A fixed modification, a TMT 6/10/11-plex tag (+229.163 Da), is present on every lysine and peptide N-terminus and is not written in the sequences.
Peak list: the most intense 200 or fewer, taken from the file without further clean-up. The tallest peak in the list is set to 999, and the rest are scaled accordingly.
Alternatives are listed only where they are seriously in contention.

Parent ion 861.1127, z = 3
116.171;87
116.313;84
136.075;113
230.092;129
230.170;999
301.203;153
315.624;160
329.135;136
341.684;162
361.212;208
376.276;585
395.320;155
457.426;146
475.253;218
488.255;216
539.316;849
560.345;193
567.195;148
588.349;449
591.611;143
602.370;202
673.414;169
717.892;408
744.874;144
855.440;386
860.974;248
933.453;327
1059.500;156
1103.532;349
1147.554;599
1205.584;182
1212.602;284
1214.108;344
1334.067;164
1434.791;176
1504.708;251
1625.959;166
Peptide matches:
#1 MNLSEEVDLEDYVARPDK - very likely, 90%
Chemical formula: C106[13C]8H183N25[15N]2O38S; Calculated mass: 2580.3147 Da; Protein: Proteasome 26S subunit, ATPase 4 (PSMC4, A0A8C0LWE0); Organism: Canis lupus; Observed mass: 2580.316 Da
Peak annotations: 376.276 y1, 539.316 y7(2+), 1434.791 y10, 717.892 y10(2+), 361.212 b1, 475.253 b2, 933.453 b6, 1147.554 b8, 1504.708 b11, 1103.532 b17(2+), 560.345 a3, 855.440 prec-NH3(3+), 136.075 imm(Y), 230.170 tag ion

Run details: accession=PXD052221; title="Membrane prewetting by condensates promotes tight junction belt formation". Source organism: Canis lupus familiaris. For digestion, trypsin was used. Instrument | Orbitrap Fusion Lumos.